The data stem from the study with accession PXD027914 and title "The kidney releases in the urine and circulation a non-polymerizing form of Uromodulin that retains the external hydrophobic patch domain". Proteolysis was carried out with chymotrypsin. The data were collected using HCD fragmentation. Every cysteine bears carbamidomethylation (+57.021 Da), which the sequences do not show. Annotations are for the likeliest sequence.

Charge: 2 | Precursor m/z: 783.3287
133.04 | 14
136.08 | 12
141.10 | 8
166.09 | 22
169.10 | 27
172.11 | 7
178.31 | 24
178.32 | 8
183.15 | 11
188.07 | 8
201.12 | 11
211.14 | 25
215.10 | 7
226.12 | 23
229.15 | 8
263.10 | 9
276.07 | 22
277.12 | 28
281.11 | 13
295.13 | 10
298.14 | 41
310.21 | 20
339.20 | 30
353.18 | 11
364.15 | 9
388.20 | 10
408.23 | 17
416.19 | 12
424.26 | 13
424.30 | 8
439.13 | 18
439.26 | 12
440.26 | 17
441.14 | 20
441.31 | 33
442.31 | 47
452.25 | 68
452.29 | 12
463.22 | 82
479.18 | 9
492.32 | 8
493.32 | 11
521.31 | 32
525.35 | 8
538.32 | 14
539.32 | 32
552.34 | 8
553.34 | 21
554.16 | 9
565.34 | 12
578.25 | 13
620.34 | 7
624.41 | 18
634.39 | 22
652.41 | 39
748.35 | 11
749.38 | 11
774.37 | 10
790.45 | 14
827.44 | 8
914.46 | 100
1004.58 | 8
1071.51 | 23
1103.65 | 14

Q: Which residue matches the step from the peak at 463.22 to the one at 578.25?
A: A difference of 115.03 is observed; it matches aspartate (D), residue mass 115.03.

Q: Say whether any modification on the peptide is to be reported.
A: No reportable modification.

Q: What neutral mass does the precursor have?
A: 1564.643 Da, where the mass equals 2 times (m/z − 1.00728).

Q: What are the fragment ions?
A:
y1	166.09
y2	281.11
y3	441.14
b2	215.10
b4	463.22
b5	578.25
b7	748.35
y2-H2O	263.10
imm C(cam)	133.04
imm Y	136.08

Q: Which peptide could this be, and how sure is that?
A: VDFTDIGVDYCDF
Reliability: almost certain, 99%

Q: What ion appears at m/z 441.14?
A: The peak at m/z 441.14 is assigned to y3, which represents the last 3 residues (CDF), charge 1+.

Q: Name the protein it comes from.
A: Gamma-butyrobetaine dioxygenase (BBOX1, O75936), residues 257 to 269.

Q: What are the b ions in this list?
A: b2, b4, b5 and b7.